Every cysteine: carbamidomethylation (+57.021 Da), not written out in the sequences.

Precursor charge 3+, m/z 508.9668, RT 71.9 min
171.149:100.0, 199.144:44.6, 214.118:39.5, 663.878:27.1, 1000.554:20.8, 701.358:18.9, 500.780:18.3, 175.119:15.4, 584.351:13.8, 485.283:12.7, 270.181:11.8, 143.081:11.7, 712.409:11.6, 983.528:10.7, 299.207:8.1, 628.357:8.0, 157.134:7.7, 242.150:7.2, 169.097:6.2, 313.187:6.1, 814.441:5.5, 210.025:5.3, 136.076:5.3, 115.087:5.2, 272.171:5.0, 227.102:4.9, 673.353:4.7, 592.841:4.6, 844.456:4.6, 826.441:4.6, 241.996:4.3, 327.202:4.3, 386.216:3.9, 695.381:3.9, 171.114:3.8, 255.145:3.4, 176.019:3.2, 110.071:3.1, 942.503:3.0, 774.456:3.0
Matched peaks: y1 +R (175.119), y7 (774.456), y9 +PE (1000.554), y9^2 (500.780), y11^2 +AI (592.841), y12^2 +A (628.357), y13^2 +A (663.878), b2 +VV (199.144), b3 +A (270.181), y9-NH3 (983.528), a2 (171.149), int(AA-CO) (115.087), int(AA) (143.081), int(VA) (171.114), int(AAA) (214.118), int(PE) (227.102), int(VAA) (242.150), int(VAAA) (313.187), int(AAAI) (327.202)
Potential peptides:
1. VVAAAIPETGVSVRR (prob. 90%)
Formula: C66H117N21O20
Monoisotopic mass: 1523.8784 Da
Intensity explained: 71%
Backbone bonds with an ion: 6 of 14
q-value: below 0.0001
Source protein: tRNA pseudouridine synthase A-like protein (LtaPh_1909300, A0A640KFM5)
Protein's organism: Leishmania tarentolae
Observed mass: 1523.879 Da
Order taken from the database: A5-I6, P7-E8, T9-R14
Another precursor seems to contribute: TSRDLGAIQVVNPR [z=3] - y2 (272.171), y3 (386.216), y4 (485.283), y5 (584.351), b7 (701.358), y6 (712.409), b8 (814.441), b9 (942.503)

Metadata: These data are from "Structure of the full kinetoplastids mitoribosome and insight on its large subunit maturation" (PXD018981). Species in the dataset: Leishmania tarentolae and Trypanosoma cruzi cruzi. The peptides come from proteins digested with trypsin. Spectra from Q Exactive, fragmentation method HCD.